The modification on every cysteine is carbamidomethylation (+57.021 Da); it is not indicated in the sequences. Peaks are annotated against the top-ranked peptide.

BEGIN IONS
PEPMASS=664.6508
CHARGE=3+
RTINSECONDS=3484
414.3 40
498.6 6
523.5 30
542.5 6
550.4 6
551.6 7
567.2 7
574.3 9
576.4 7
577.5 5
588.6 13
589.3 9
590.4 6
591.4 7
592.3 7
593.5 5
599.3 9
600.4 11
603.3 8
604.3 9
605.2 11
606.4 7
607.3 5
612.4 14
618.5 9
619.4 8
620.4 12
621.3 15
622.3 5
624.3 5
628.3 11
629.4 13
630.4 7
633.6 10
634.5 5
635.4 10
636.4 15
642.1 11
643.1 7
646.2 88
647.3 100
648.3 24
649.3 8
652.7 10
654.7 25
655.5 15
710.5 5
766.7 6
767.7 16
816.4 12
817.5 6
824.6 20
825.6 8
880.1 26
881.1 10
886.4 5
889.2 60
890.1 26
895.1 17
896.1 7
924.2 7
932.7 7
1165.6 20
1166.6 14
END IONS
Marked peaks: 574.3 y5; 816.4 y7; 1165.6 y10; 767.7 y13^2+; 824.6 y14^2+; 889.2 y15^2+; 414.3 b7^2+; 646.2 b11^2+; 895.1 b15^2+; 817.5 y7 isotope; 1166.6 y10 isotope
Top candidate: SKENPRN[Deamidated]FSDNQLQEGK
P(correct): 55%
Also possible: SKENPRNFSDN[Deamidated]QLQEGK - 30%; SKEN[Deamidated]PRNFSDNQLQEGK - 5%
Too few site-determining ions to place the modification firmly.
Source protein: Transgelin-2 (TAGLN2, P37802); Protein positions: 155-171; Organism: Homo sapiens

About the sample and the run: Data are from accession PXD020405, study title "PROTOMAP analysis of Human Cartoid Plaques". Source species: Homo sapiens. Sample details: material: carotid atherosclerotic plaque tissue; clinical group: carotid atherosclerosis; method: SDS-PAGE in-gel tryptic digest, label-free LC-MS/MS; fraction: gel band 20. The enzyme used for digestion was trypsin. Fragmentation: CID. Fragment tolerance: 0.5 m/z.